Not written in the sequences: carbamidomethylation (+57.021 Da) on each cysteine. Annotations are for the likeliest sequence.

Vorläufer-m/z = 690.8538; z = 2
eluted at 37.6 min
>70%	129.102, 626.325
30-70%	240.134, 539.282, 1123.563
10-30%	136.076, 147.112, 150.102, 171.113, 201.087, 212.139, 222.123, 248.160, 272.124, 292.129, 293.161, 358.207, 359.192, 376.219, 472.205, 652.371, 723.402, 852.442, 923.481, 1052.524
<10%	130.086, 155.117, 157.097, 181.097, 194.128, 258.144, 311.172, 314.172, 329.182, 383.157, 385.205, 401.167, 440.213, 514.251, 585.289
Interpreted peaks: 147.112 -> y1 +K; 248.160 -> y2 +T; 376.219 -> y3 +Q; 539.282 -> y4 +Y; 652.371 -> y5 +L; 723.402 -> y6 +A; 852.442 -> y7 +E; 923.481 -> y8 +A; 1052.524 -> y9 +E; 1123.563 -> y10 +A; 258.144 -> b2 +(+42.01)-SK; 329.182 -> b3 +A; 129.102 -> y1-18; 130.086 -> y1-17; 358.207 -> y3-18; 359.192 -> y3-17; 240.134 -> b2-18; 311.172 -> b3-18; 440.213 -> b4-18; 201.087 -> int(AE); 272.124 -> int(AEA); 292.129 -> int(YQ); 314.172 -> int(EAL); 385.205 -> int(AEAL); 401.167 -> int(AEAE); 136.076 -> imm Y
Peptide matches: {"(+42.01)-SKAEAEALYQTK": 0.99}
Modifications: acetylation on the N-terminus | Monoisotopic mass: 1379.6933 Da | Precursor neutral mass: 1379.693 Da | Residues the ladder does not order: S1-K2

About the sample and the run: Species sampled: Homo sapiens. Digested with trypsin. Fragmentation: HCD.